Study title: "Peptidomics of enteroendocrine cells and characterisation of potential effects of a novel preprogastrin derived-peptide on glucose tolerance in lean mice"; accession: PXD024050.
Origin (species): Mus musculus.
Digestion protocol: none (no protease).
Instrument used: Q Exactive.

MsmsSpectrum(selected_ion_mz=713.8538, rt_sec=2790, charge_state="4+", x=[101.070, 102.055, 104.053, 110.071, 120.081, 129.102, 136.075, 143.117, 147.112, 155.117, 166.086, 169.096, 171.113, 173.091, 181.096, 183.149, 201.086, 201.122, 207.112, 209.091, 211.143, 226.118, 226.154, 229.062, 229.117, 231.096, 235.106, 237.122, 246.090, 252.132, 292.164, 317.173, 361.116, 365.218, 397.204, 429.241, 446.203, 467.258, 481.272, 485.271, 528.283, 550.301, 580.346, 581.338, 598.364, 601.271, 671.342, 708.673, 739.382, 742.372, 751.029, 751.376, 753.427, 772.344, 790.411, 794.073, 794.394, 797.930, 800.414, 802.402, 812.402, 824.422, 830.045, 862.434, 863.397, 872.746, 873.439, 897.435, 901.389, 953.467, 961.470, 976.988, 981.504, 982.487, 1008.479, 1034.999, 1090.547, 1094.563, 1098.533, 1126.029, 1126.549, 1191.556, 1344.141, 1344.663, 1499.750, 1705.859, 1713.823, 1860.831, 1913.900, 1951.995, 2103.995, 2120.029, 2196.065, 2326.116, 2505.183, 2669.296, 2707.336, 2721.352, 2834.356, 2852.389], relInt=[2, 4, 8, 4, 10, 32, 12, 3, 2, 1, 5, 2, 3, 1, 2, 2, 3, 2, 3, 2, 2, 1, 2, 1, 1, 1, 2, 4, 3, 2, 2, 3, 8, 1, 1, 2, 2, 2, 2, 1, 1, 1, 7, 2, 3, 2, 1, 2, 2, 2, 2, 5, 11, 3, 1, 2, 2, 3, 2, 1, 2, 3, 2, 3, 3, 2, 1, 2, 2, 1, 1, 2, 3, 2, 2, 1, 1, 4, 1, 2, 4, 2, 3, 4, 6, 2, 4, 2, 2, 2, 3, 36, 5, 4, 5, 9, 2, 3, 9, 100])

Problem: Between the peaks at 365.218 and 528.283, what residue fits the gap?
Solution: A residue mass of 163.063, that of tyrosine (Y), matches the observed gap of 163.065.

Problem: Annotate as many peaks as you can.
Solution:
ion	m/z
y1+	166.086
y2+	237.122
y3+	365.218
y4+	528.283
y6+	772.344
y7+	901.389
y18+++	751.029
y22+	2721.352
b2+	246.090
b3+	361.116
b13++	797.930
b14++	862.434
b16+	1951.995
b18+	2196.065
b18++	1098.533
b22++	1344.141
b2-NH3+	229.062
b14-H2O+	1705.859
b22-H2O+	2669.296
prec+	2852.389
imm(Q)	101.070
imm(E)	102.055
imm(M)	104.053
imm(F)	120.081
imm(Y)	136.075

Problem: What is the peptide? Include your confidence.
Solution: MNDIKPIWQRPSKEVEEDEYKAF (secure, 99%)